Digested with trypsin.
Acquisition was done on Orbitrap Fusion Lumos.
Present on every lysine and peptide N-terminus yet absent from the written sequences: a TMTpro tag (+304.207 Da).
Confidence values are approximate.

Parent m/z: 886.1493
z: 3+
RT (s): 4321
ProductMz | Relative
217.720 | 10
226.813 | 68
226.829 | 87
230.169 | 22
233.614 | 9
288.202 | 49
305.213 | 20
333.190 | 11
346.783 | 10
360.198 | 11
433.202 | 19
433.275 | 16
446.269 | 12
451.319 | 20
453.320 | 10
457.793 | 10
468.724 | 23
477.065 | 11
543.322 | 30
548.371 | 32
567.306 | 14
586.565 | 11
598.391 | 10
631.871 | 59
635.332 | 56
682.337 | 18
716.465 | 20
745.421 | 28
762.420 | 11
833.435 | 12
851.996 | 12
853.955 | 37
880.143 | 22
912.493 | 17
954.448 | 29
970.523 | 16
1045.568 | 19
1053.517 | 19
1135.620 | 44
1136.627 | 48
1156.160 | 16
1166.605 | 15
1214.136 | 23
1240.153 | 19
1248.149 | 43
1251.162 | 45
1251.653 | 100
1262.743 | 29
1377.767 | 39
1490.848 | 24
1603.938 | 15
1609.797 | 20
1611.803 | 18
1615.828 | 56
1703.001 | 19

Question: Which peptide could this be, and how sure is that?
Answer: FDDNSAVLIN[Deamidated]ASKEPIGTR
Match confidence: high

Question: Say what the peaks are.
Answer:
305.213: whole tag
333.190: y3
446.269: y4
543.322: y5
567.306: b2
631.871: y9 2+
682.337: b3
851.996: y13 2+
880.143: p-H2O 3+
954.448: b6
1045.568: y17 2+
1053.517: b7
1166.605: b8
1262.743: y9
1377.767: y10
1490.848: y11
1603.938: y12
1703.001: y13

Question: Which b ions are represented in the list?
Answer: b2, b3, b6, b7 and b8.

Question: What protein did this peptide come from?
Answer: Large ribosomal subunit protein uL14 (rplN, Q6MJ24), residues 79 to 97.

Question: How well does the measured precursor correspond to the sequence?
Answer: With a calculated m/z of 886.1528, the error comes to -3.9 ppm.

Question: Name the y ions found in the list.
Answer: y3, y4, y5, y9, y10, y11, y12, y13 and y17.